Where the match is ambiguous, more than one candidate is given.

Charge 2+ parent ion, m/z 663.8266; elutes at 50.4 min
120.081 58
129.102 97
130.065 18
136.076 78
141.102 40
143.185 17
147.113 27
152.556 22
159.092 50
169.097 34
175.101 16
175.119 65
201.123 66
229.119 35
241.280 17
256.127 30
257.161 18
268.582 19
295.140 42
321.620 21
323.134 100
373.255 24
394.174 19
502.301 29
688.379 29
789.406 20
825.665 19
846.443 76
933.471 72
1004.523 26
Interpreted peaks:
175.119  y1+ +R
373.255  y3+ +VV
502.301  y4+ +E
688.379  y5+ +W
846.443  y7+ +GT
933.471  y8+ +S
1004.523  y9+ +A
323.134  b3+ +(-17.03)-QNP
394.174  b4+ +A
257.161  y2-NH3+
295.140  a3+
141.102  PA-CO internal
169.097  PA internal
201.123  EV-CO internal
229.119  EV internal
256.127  PAS internal
159.092  Imm-W
Proposed peptides:
1) (-17.03)-QNPASGTWEVVR (0.99)
Chemical formula: C58H87N17O19
Mass error: +1.7 ppm
Explained intensity: 64%
Backbone bonds with an ion: 7 of 11
Neutral mass: 1325.639 Da

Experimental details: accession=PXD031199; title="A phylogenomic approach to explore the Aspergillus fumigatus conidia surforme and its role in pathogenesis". Experimental condition: material: conidial surface peptides (trypsin shaving); medium: potato dextrose agar. Enzymatic digestion was performed using trypsin. Instrument for these spectra: Q Exactive HF.